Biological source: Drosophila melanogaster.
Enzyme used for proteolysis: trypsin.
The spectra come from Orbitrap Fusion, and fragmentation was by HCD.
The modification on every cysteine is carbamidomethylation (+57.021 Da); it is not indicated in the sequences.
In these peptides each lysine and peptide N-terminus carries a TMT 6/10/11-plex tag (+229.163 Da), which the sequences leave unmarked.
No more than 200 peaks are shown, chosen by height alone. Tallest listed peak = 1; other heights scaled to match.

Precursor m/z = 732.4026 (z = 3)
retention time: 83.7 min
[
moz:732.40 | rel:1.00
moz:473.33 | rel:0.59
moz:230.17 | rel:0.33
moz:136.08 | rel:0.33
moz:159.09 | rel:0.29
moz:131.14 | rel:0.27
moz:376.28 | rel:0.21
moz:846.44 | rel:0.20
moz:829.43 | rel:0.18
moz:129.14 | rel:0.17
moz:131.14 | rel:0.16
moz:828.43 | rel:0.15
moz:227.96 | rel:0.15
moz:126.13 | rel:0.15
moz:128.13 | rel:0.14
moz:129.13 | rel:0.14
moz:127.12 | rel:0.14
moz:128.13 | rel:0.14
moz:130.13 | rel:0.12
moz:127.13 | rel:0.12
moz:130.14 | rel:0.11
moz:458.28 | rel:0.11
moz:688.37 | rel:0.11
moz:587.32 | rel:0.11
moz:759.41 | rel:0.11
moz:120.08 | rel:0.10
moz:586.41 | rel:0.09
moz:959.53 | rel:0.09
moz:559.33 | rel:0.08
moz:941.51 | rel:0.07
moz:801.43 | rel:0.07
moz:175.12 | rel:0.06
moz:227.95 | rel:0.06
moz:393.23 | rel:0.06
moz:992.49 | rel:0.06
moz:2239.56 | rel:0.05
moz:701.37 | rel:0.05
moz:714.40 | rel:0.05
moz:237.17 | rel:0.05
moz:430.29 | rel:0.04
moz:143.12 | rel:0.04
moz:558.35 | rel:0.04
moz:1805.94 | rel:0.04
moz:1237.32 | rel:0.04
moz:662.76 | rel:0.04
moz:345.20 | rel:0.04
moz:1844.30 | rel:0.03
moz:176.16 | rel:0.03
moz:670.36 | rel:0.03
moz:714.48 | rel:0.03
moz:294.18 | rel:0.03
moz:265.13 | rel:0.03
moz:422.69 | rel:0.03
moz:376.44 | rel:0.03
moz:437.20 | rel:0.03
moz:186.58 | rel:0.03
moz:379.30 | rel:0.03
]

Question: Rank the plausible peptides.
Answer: DITEASIWDSYVLPK, firm

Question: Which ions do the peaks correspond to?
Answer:
126.13,reporter ion
127.12,reporter ion
127.13,reporter ion
128.13,reporter ion
128.13,reporter ion
129.13,reporter ion
129.14,reporter ion
130.13,reporter ion
130.14,reporter ion
131.14,reporter ion
131.14,reporter ion
136.08,imm. Y
159.09,imm. W
230.17,tag ion
237.17,y2^2
345.20,b1
376.28,y1
430.29,a2
458.28,b2
473.33,y2
559.33,b3
586.41,y3
670.36,b4-H2O
688.37,b4
732.40,precursor^3
759.41,b5
828.43,b6-H2O
846.44,b6
941.51,b7-H2O
959.53,b7